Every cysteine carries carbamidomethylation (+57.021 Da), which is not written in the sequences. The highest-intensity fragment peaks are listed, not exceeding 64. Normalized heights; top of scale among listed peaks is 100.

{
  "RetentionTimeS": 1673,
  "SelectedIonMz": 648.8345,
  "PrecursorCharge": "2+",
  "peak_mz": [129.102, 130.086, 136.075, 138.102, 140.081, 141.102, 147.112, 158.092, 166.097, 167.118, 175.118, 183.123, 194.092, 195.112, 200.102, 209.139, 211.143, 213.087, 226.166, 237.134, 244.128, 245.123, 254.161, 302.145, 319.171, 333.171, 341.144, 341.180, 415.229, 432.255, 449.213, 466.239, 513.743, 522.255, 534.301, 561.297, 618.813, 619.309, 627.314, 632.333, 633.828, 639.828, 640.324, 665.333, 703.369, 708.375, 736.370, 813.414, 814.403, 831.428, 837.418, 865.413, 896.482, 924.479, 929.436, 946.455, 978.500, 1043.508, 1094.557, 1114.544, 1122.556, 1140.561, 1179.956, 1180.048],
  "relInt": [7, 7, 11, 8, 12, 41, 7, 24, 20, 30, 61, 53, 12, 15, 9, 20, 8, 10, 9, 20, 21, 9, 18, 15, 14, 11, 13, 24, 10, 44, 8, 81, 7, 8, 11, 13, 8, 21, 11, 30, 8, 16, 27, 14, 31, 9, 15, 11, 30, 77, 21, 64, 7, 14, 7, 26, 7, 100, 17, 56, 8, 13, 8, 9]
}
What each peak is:
y1-NH3 158.092
y1 175.118
b1 183.123
internal-QA 200.102
internal-PD 213.087
a2 226.166
b2-NH3 237.134
y2-NH3 245.123
b2 254.161
y3-NH3 302.145
y3 319.171
b6++ 333.171
internal-PDQ 341.144
y4-NH3 415.229
y4 432.255
b4-NH3 449.213
b4 466.239
y10-NH3++ 513.743
y10++ 522.255
y5 561.297
y6 632.333
precursor-H2O++ 639.828
precursor-NH3++ 640.324
b6 665.333
y7 703.369
a7 708.375
b7 736.370
y8-H2O 813.414
y8-NH3 814.403
y8 831.428
a8 837.418
b8 865.413
y9-NH3 929.436
y9 946.455
b9 978.500
y10 1043.508
a11 1094.557
y11 1114.544
b11 1122.556
Proposed sequence: [Delta:H(2)C(2)]-RAPDQAAEIGSR
Posterior probability: 90%
Runners-up: -
Mods: an acetaldehyde adduct on the N-terminus; Calculated mass: 1295.6582 Da; Precursor mass error: -2.9 ppm; Explained intensity: 74%; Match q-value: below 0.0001; Source protein: Mitochondrial import inner membrane translocase subunit TIM50 (TIMM50, Q3ZCQ8); Location: 32-43

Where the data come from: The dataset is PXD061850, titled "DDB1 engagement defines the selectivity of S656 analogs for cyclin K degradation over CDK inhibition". Source species: Homo sapiens. The study characterises S656, a molecular glue degrader that drives CRL4-dependent degradation of cyclin K, found in a phenotypic screen of primary acute myeloid leukemia specimens. Whole-proteome mass spectrometry compared OCI-AML5 cells treated for 5 hours with 8 µM S656 or DMSO vehicle in biological triplicate. Sample details: strain: OCI-AML5; material: cells. Digested with trypsin. MS2 spectra: HCD, acquired on Q Exactive HF.